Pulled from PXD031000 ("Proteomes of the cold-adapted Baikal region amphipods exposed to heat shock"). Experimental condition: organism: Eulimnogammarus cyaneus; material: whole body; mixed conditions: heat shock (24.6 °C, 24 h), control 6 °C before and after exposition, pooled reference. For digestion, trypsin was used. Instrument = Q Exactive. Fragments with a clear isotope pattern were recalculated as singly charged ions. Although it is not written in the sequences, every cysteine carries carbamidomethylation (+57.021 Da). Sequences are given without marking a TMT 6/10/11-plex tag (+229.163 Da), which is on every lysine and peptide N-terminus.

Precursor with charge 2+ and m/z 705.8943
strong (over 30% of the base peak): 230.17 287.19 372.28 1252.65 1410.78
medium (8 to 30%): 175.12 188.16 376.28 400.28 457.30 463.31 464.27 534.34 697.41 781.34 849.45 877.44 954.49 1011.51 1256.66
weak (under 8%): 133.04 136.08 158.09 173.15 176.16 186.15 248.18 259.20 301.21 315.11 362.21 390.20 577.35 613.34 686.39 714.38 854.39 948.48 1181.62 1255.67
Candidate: GIGPCYASK (high, 99%)
Modified residues: only the fixed ones | Molecular formula: C57[13C]8H105N13[15N]2O17S | Monoisotopic mass: 1409.7743 Da | Precursor error: -0.2 ppm | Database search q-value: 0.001
Annotated peaks: 133.04 -> immonium C(cam), 136.08 -> immonium Y, 230.17 -> whole tag, 259.20 -> a1+, 287.19 -> b1+, 315.11 -> GPC internal, 372.28 -> a2+, 376.28 -> y1+, 400.28 -> b2+, 457.30 -> b3+, 463.31 -> y2+, 534.34 -> y3+, 686.39 -> a5+, 697.41 -> y4+, 714.38 -> b5+, 849.45 -> a6+, 877.44 -> b6+, 948.48 -> b7+, 954.49 -> y6+, 1011.51 -> y7+, 1410.78 -> prec+